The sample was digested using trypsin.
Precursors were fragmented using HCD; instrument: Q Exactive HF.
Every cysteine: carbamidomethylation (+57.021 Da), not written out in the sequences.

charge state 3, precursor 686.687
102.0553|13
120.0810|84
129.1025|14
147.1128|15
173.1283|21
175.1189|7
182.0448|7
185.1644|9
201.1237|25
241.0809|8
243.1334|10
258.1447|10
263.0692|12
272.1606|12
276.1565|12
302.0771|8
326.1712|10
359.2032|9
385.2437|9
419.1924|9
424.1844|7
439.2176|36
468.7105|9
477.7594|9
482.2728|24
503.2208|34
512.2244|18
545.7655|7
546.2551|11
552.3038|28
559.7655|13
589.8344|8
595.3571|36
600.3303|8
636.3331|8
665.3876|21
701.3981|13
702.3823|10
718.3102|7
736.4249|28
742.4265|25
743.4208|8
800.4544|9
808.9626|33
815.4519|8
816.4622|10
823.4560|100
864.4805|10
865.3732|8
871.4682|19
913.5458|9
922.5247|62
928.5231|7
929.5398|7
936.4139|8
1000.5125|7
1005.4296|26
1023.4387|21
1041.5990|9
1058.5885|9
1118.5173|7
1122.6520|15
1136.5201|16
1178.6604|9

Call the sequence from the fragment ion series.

With m/z 686.687 and charge 3+, the precursor has a neutral mass of 2057.039 Da.

y series, reading in from the C-terminus, initial value water plus a proton (19.018):
y1 147.1128: +128.0950 = K
y2 276.1565: +129.0437 = E
y3 439.2176: +163.0611 = Y
y4 552.3038: +113.0862 = L/I
y5 665.3876: +113.0838 = L/I
y6 736.4249: +71.0373 = A
y7 823.4560: +87.0311 = S
y8 922.5247: +99.0687 = V
y10 1122.6520: +200.1273 = a gap that fits L/I + S, or T + V (order open)
Last y ion to whole peptide (MH+): 935.39 = a gap (residues unknown)

b fragments, read from the N-terminus, starting with one proton (1.007):
b2 263.0692: +262.0619 = a gap that fits D + M(+15.99), or M + M (order open)
b? 718.3102: +455.2410 = a gap (residues unknown)
b? 865.3732: +147.0630 = F
b? 936.4139: +71.0407 = A
b? 1023.4387: +87.0248 = S
b? 1136.5201: +113.0814 = L/I

What the steps support is {262.0619}{455.2410}FASLVSALLYEK; they leave the rest open. L is written for L/I.

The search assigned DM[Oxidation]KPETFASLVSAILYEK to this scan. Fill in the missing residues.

262.0619 = DM[Oxidation] (calculated 262.062)
455.2410 = KPET (calculated 455.238)
The whole peptide comes to 2057.039 Da, against 2057.039 measured.

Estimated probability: 0.99
Peak assignments:
| m/z | ion |
|---|---|
| 102.06 | imm E |
| 120.08 | imm F |
| 129.10 | y1-H2O |
| 147.11 | y1 |
| 173.13 | internal SL-CO |
| 201.12 | internal SL |
| 258.14 | y2-H2O |
| 263.07 | b2 |
| 272.16 | internal ASL |
| 276.16 | y2 |
| 385.24 | internal SAIL |
| 424.18 | b7-H2O^2+ |
| 439.22 | y3 |
| 468.71 | b8^2+ |
| 503.22 | b9-H2O^2+ |
| 512.22 | b9^2+ |
| 546.26 | internal PETFA |
| 552.30 | y4 |
| 559.77 | b10-H2O^2+ |
| 665.39 | y5 |
| 718.31 | b6 |
| 736.42 | y6 |
| 823.46 | y7 |
| 865.37 | b7 |
| 922.52 | y8 |
| 936.41 | b8 |
| 1005.43 | b9-H2O |
| 1023.44 | b9 |
| 1118.52 | b10-H2O |
| 1122.65 | y10 |
| 1136.52 | b10 |
Another precursor seems to contribute: RLPDLFEEQPDLLHQLVTQLSPR, charge 4, m/z 686.87; its peaks: y1 175.12, y3 359.20, b4 482.27, b5 595.36, y6 701.40, b6 742.43, b7 871.47, y8 913.55, b8 1000.51, y9 1041.60, y10 1178.66